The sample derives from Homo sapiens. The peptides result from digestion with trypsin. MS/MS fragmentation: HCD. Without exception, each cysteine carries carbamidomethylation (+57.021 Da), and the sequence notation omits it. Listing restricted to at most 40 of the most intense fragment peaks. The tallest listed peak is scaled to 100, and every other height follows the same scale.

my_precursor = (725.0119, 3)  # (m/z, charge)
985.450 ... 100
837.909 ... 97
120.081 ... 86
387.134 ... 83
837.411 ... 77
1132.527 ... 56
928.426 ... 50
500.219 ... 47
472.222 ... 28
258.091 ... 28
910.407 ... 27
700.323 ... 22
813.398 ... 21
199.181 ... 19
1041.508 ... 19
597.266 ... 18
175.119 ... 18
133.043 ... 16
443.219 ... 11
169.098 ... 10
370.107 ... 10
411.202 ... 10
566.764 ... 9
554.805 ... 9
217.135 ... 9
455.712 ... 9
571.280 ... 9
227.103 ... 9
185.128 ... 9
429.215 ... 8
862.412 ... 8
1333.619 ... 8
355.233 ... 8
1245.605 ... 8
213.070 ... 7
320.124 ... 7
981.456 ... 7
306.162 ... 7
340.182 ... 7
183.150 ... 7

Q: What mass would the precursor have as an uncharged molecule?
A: Computed: 2172.014 Da. Method: (m/z − 1.00728) × 3.

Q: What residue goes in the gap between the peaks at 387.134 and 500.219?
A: A gap of 113.085 fits leucine or isoleucine (L/I), residue mass 113.084.

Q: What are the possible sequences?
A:
1) CPELPPFSLFGDLEQHMR 0.99

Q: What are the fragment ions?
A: 175.119 = y1, 306.162 = y2, 443.219 = y3, 571.280 = y4, 700.323 = y5, 813.398 = y6, 985.450 = y8, 1132.527 = y9, 566.764 = y9++, 837.411 = y14++, 258.091 = b2, 387.134 = b3, 500.219 = b4, 597.266 = b5, 928.426 = b8, 1041.508 = b9, 1245.605 = b11, 455.712 = y7-H2O++, 910.407 = b8-H2O, 133.043 = a1, 472.222 = a4, 227.103 = internal PE, 320.124 = internal FGD, 429.215 = internal PPFS, 120.081 = Imm-F, 837.909 = y14++ isotope

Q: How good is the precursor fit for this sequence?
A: That is an error of +0.3 ppm, since the calculated m/z is 725.0117.